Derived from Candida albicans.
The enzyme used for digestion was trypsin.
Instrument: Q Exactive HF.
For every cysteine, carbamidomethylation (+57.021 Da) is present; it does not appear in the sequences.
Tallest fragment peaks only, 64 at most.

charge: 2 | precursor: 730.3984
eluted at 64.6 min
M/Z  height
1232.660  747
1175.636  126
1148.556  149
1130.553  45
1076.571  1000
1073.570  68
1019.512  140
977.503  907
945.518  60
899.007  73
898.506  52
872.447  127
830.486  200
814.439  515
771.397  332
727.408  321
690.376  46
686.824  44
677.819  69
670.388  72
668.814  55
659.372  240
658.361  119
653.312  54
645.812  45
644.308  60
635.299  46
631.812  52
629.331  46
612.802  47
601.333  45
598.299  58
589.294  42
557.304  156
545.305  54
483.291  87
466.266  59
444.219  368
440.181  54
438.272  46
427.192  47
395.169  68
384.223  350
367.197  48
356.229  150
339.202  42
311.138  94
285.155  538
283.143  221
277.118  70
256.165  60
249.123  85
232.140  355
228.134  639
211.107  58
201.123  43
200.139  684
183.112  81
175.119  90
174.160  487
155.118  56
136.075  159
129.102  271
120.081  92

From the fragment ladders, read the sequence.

With m/z 730.3984 and charge 2+, the precursor has a neutral mass of 1458.782 Da.

Reading the y ions from the C-terminus, with water plus a proton (19.018) as the start:
y1 175.119: +156.101 = R
y2 232.140: +57.021 = G
y4 444.219: +212.079 = a gap that could be D + P
y5 557.304: +113.085 = L/I
y6 670.388: +113.084 = L/I
y7 727.408: +57.020 = G
y8 814.439: +87.031 = S
y9 977.503: +163.064 = Y
y10 1076.571: +99.068 = V
y11 1175.636: +99.065 = V
y12 1232.660: +57.024 = G
Subtract the last y ion from the whole peptide (MH+): 227.13 = a gap that could be A + R, or L/I + N, or Q + V

b series, N-terminal residue first, counted from a proton (1.007):
b2 228.134: +227.127 = a gap that could be A + R, or L/I + N, or Q + V
b3 285.155: +57.021 = G
b4 384.223: +99.068 = V
b5 483.291: +99.068 = V

Together the steps give <227.127>GVVYSGLL<212.079>GR, with each open stretch written as its mass. Mass does not tell L from I, so L stands for either.

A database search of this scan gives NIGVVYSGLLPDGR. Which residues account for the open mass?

The gap of 227.127 is NI, calculated 227.127.
The gap of 212.079 is PD, calculated 212.080.
Peptide mass: 1458.783 Da (calculated).

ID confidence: confident
Labelled peaks:
136.075,immonium Y
175.119,y1+
200.139,a2+
211.107,b2-NH3+
228.134,b2+
232.140,y2+
256.165,internal-GVV
285.155,b3+
356.229,a4+
367.197,b4-NH3+
384.223,b4+
427.192,y4-NH3+
444.219,y4+
466.266,b5-NH3+
483.291,b5+
557.304,y5+
629.331,b6-NH3+
670.388,y6+
727.408,y7+
814.439,y8+
977.503,y9+
1076.571,y10+
1175.636,y11+
1232.660,y12+
Probable co-eluting peptide: YFEFTPEGIAER (2+), giving b2+ 311.138, b3+ 440.181, y5+ 545.305, y7+ 771.397, y8+ 872.447, y9+ 1019.512, y10+ 1148.556